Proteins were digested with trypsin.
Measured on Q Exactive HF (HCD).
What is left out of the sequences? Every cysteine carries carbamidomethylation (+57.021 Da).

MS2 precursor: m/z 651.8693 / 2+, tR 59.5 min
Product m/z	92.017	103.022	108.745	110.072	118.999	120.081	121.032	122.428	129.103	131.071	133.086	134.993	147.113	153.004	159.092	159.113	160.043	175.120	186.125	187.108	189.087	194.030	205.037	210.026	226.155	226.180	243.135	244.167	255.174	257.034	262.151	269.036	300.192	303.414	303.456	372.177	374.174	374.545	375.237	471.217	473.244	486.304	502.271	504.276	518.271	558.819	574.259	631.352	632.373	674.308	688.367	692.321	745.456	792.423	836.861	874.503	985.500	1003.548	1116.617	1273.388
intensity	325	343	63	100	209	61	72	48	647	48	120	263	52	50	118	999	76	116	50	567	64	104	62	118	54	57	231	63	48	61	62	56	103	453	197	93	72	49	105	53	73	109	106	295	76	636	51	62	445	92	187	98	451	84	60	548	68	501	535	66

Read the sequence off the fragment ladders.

Precursor neutral mass is 1301.724 Da (m/z 651.8693, charge state 2+).

y ladder, starting at 19.018 for water plus a proton, read from the C-terminus:
y1 175.120: +156.102 = R
y2 262.151: +87.031 = S
y3 375.237: +113.086 = L/I
y4 504.276: +129.039 = E
y5 632.373: +128.097 = K
y6 745.456: +113.083 = L/I
y7 874.503: +129.047 = E
y8 1003.548: +129.045 = E
y9 1116.617: +113.069 = L/I
Difference between MH+ and the last y ion: 186.11 = a gap, perhaps S + V

b ions in order from the N-terminus, measured from a proton (1.007):
b2 187.108: +186.101 = a gap, perhaps S + V
b3 300.192: +113.084 = L/I

Together the steps give <186.101>LEELKELSR, with each open stretch written as its mass. L is written for L/I.

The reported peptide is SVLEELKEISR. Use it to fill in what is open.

The gap of 186.101 is SV, calculated 186.100.
Calculated mass 1301.719 Da; observed 1301.724 Da.

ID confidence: secure
Matched peaks: 175.120 is y1, 262.151 is y2, 375.237 is y3, 504.276 is y4, 632.373 is y5, 745.456 is y6, 874.503 is y7, 1003.548 is y8, 502.271 is y8 2+, 1116.617 is y9, 558.819 is y9 2+, 187.108 is b2, 300.192 is b3, 159.113 is a2, 243.135 is int. LE, 372.177 is int. LEE